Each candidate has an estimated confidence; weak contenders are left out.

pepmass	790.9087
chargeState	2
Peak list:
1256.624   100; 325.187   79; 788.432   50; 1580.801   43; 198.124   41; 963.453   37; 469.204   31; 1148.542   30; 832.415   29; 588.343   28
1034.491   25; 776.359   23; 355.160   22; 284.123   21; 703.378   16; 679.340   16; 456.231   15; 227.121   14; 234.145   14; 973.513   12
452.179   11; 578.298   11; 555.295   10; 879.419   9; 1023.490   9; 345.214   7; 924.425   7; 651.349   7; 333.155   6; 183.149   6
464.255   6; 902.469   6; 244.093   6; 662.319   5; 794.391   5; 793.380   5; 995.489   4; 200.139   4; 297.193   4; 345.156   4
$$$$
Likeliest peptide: PQVPGEANPINMVSK
Assignment confidence: almost certain, 99%
Alternatives: none in contention
Calculated mass: 1579.8028 Da
Precursor mass error: +0.0 ppm
Matched intensity: 65%
Cleavages seen: 7 of 14
Neutral mass: 1579.803 Da
Fragment annotation:
mz,ion
234.145,y2
464.255,y4
578.298,y5
788.432,y7
902.469,y8
973.513,y9
1256.624,y12
325.187,b3
679.340,b7
793.380,b8
662.319,b7-NH3
776.359,b8-NH3
198.124,a2
297.193,a3
651.349,a7
1580.801,p
284.123,internal PGE
345.156,internal NMV
355.160,internal PGEA
469.204,internal PGEAN
555.295,internal PINMV

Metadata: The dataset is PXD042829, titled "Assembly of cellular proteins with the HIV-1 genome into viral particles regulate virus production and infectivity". Taxonomy: Homo sapiens. Sample conditions: strain: SupT1; material: whole-cell lysate; dataset: whole-cell proteome. Proteins were cut into peptides with trypsin. The instrument was Q Exactive. Where isotope peaks gave a fragment's charge, it was converted to its singly charged m/z.